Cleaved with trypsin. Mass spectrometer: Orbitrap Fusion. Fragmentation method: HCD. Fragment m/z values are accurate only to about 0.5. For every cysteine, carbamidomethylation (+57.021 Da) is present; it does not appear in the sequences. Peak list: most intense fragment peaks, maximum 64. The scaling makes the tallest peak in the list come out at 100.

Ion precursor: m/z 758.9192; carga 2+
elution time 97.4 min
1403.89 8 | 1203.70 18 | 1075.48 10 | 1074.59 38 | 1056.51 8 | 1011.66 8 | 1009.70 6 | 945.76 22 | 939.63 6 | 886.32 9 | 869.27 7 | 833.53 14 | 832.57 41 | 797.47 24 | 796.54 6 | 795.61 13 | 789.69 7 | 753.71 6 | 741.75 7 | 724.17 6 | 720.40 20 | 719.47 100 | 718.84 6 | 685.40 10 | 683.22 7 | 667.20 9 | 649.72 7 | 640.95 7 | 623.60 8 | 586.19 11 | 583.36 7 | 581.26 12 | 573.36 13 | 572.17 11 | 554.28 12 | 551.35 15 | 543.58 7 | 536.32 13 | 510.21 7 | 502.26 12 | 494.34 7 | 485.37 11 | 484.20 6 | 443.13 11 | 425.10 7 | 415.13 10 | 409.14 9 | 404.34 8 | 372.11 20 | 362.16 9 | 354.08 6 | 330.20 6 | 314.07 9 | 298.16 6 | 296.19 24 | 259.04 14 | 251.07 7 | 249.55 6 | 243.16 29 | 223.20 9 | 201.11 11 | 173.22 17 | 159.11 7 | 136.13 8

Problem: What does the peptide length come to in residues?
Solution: It has 14 residues.

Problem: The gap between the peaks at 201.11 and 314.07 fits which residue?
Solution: Taking the difference yields 112.96, in agreement with leucine or isoleucine (L/I), residue mass 113.08.

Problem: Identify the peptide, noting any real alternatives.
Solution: LSLEEILPAFGEAK
Conf.: 0.99
Other possibilities: -

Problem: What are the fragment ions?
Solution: y4 404.34, y5 551.35, y7 719.47, y8 832.57, y9 945.76, y10 1074.59, y11 1203.70, y13 1403.89, b2 201.11, b3 314.07, b4 443.13, b5 572.17, b6 685.40, y3-17 330.20, b3-18 296.19, b5-18 554.28, a2 173.22, y7 iso1 720.40, y8 iso1 833.53, y10 iso1 1075.48

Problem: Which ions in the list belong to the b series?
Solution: b2, b3, b4, b5 and b6.

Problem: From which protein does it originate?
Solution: Gfo/Idh/MocA family oxidoreductase (KEC54_17925, A0AAX3WCU9), residues 89 to 102; the same sequence is also encoded elsewhere (other genes: 1).

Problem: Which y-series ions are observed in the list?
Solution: y4, y5, y7, y8, y9, y10, y11 and y13.